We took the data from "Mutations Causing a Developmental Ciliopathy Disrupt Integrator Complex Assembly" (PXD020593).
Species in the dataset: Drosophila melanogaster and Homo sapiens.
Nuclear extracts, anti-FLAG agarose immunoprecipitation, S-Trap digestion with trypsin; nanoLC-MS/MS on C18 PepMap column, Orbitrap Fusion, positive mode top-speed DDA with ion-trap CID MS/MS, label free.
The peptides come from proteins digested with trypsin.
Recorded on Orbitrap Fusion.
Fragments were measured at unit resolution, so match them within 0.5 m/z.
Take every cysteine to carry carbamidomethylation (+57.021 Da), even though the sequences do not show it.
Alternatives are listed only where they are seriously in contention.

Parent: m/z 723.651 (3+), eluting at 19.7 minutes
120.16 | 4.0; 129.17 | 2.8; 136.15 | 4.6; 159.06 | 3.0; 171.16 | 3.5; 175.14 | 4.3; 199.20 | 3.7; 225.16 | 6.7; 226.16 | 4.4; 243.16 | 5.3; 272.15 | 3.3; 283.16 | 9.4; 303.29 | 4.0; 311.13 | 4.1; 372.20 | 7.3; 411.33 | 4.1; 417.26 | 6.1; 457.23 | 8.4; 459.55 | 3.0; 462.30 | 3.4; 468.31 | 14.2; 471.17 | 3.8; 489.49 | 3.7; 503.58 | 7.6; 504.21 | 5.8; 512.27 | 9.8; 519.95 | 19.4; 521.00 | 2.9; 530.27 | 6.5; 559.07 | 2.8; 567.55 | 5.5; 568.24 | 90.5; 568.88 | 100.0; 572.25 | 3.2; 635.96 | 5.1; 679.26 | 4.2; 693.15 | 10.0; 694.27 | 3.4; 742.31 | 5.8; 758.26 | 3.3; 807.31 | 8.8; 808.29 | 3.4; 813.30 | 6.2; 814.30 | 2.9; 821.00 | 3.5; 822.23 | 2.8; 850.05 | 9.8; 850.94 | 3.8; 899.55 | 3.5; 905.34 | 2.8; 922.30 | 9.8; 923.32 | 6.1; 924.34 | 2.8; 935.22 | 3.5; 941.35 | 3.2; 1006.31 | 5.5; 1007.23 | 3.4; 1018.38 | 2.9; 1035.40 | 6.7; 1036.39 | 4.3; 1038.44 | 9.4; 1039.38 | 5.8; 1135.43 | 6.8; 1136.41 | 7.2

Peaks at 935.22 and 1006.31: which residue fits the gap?
The gap equals 71.09 and corresponds to alanine (A), which has a residue mass of 71.04.

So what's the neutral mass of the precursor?
It comes to 2167.931 Da, via (m/z − 1.00728) × 3.

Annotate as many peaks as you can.
ion	m/z
y1	175.14
y3	417.26
b7(2+)	468.31
b8(2+)	503.58
y4-18	512.27
y4	530.27
y5	693.15
y5+i	694.27
y6	807.31
y6+i	808.29
y7-17	905.34
y7	922.30
y7+i	923.32
b7	935.22
b8	1006.31
b8+i	1007.23
y8	1035.40
y8+i	1036.39

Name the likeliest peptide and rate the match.
(ac)-MEHHEDNAQLDNYLQNR
Confidence: firm

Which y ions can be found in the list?
y1, y3, y4, y5, y6, y7 and y8.

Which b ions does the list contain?
b7 and b8.